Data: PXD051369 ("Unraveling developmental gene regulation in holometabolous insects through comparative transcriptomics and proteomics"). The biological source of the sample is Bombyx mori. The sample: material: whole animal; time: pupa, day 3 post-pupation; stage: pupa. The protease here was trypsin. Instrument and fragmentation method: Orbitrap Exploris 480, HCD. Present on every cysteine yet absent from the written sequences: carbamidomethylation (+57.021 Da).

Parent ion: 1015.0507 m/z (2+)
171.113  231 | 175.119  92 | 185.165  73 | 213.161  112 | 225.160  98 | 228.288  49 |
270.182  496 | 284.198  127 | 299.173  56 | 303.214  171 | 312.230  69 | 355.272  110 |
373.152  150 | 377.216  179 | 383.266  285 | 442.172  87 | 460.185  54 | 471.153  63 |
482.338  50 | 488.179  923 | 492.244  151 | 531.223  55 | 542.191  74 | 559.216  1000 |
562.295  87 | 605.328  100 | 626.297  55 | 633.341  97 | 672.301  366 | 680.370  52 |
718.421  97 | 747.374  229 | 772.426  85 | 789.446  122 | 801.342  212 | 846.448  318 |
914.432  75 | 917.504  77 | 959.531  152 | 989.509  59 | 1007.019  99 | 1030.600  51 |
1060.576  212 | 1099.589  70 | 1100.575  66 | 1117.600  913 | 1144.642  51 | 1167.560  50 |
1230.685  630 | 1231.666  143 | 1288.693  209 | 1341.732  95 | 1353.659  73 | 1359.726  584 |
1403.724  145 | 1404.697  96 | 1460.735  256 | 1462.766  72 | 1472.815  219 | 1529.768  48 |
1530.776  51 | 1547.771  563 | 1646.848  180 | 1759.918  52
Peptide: VAVLVSGN(deam)GSNLQALIDTTR
How sure: very high
Chemical formula: C86H149N25O31; Precursor error: +0.8 ppm; Matched intensity: 34%; Cleavages seen: 17 of 19; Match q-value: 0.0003; From protein: Trifunctional purine biosynthetic protein adenosine-3 (A0A8R1WJ54); Position in protein: 1164-1183
Fragment assignments:
171.113  231 (b2) | 175.119  92 (y1) | 185.165  73 (?) | 213.161  112 (?) | 225.160  98 (?) | 228.288  49 (?) |
270.182  496 (b3) | 284.198  127 (internal AVL) | 299.173  56 (?) | 303.214  171 (?) | 312.230  69 (internal VLV) | 355.272  110 (a4) |
373.152  150 (?) | 377.216  179 (y3) | 383.266  285 (b4) | 442.172  87 (?) | 460.185  54 (?) | 471.153  63 (?) |
482.338  50 (b5) | 488.179  923 (?) | 492.244  151 (y4) | 531.223  55 (?) | 542.191  74 (?) | 559.216  1000 (?) |
562.295  87 (?) | 605.328  100 (y5) | 626.297  55 (?) | 633.341  97 (?) | 672.301  366 (?) | 680.370  52 (?) |
718.421  97 (y6) | 747.374  229 (?) | 772.426  85 (y7-NH3) | 789.446  122 (y7) | 801.342  212 (?) | 846.448  318 (?) |
914.432  75 (?) | 917.504  77 (y8) | 959.531  152 (?) | 989.509  59 (?) | 1007.019  99 (?) | 1030.600  51 (y9) |
1060.576  212 (?) | 1099.589  70 (?) | 1100.575  66 (?) | 1117.600  913 (?) | 1144.642  51 (y10) | 1167.560  50 (?) |
1230.685  630 (?) | 1231.666  143 (y11) | 1288.693  209 (y12) | 1341.732  95 (?) | 1353.659  73 (?) | 1359.726  584 (?) |
1403.724  145 (y13) | 1404.697  96 (?) | 1460.735  256 (y14) | 1462.766  72 (?) | 1472.815  219 (?) | 1529.768  48 (y15-H2O) |
1530.776  51 (y15-H2O isotope) | 1547.771  563 (y15) | 1646.848  180 (y16) | 1759.918  52 (y17)